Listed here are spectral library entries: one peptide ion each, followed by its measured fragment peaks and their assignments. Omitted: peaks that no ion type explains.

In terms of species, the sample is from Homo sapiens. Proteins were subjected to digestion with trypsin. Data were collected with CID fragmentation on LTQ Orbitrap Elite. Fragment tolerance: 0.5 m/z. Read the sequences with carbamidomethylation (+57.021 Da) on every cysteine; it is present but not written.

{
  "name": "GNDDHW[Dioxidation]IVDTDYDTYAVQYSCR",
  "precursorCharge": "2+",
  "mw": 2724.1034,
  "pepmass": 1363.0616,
  "mzs": [539.32,568.36,585.37,695.25,713.37,714.50,729.32,757.30,812.41,842.50,870.41,969.43,1046.53,1084.55,1085.56,1147.67,1148.55,1162.93,1185.70,1220.40,1262.69,1300.69,1425.70,1426.63,1463.61,1464.61,1540.80,1561.68,1578.75,1579.66,1641.89,1642.82,1661.69,1679.76,1680.69,1756.73,1757.79,1824.79,1838.97,1842.67,1855.83,1856.86,1913.89,1968.88,1995.90],
  "intensities": [9,7,10,8,18,7,10,7,28,10,38,32,32,59,14,100,36,40,8,24,30,40,46,22,21,8,18,7,33,20,49,31,7,14,7,26,34,10,7,11,42,35,7,10,7],
  "assignment": ["b(5)","y(4)-NH3","y(4)","y(5)-H2O","y(5)","y(5) isotope","a(6)","b(6)","y(6)","a(7)","b(7)","b(8)","y(8)","b(9)","b(9) isotope","y(9)","y(9) isotope","y(18)^2","b(10)","y(19)^2","y(10)","b(11)","y(11)","y(11) isotope","b(12)","b(12) isotope","y(12)","b(13)-NH3","b(13)","b(13) isotope","y(13)","y(13) isotope","b(14)-H2O","b(14)","b(14) isotope","y(14)","y(14) isotope","b(15)-H2O","y(15)-NH3","b(15)","y(15)","y(15) isotope","b(16)","y(16)","b(17)-NH3"]
}
Confidence in the match: 0.90

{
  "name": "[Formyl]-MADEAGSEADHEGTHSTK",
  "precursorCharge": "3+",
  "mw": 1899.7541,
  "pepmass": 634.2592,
  "mzs": [248.09,315.83,346.10,457.09,475.18,546.16,603.37,606.50,669.30,678.38,713.89,778.44,827.17,836.01,871.04,1271.62],
  "intensities": [3,5,6,8,23,6,4,9,12,92,100,20,9,46,10,6],
  "assignment": ["y(2)","y(6)^2","b(3)","b(4)-H2O","b(4)","b(5)","b(6)","y(11)^2","y(13)-H2O^2","y(13)^2","y(14)^2","y(15)^2","b(16)^2 or y(16)-H2O^2","y(16)^2","y(17)^2","b(12)"]
}
Confidence in the match: 0.85